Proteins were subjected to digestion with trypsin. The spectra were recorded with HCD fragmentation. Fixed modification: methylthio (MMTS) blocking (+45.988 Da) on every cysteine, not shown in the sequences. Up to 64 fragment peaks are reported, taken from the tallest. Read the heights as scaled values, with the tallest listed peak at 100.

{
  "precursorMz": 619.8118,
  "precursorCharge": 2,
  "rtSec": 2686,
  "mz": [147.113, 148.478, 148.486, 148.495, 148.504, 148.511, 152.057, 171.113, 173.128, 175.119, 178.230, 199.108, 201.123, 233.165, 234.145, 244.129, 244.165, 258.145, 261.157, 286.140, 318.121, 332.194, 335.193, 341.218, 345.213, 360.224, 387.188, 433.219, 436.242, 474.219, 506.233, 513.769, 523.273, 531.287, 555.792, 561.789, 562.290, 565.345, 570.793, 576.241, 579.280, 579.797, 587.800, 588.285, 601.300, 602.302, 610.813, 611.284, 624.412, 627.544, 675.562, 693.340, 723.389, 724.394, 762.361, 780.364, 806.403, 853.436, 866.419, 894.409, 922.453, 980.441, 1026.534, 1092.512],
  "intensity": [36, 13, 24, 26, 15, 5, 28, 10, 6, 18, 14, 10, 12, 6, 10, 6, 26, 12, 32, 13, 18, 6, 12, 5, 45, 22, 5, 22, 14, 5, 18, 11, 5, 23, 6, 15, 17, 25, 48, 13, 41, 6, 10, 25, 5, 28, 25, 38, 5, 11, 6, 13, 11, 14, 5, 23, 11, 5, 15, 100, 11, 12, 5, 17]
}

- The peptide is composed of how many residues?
  It contains 10 residues.

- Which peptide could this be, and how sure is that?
  * RFEPYSNPTK, probability 95%

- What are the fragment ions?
  y1 147.113
y3 345.213
b3 433.219
b5 693.340
b6-H2O 762.361
b6 780.364
y7 806.403
a7 866.419
b7 894.409
b9 1092.512

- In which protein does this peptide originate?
  Heterogeneous nuclear ribonucleoprotein M (Hnrnpm, Q9D0E1), residues 59 to 68.

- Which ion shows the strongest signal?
  m/z 894.409: b7, the first 7 residues (RFEPYSN), charge 1+.

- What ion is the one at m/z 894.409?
  That peak, m/z 894.409, is b7: the first 7 residues (RFEPYSN), charge 1+.

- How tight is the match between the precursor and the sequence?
  The calculated m/z comes out at 619.8118, for an error of -0.1 ppm.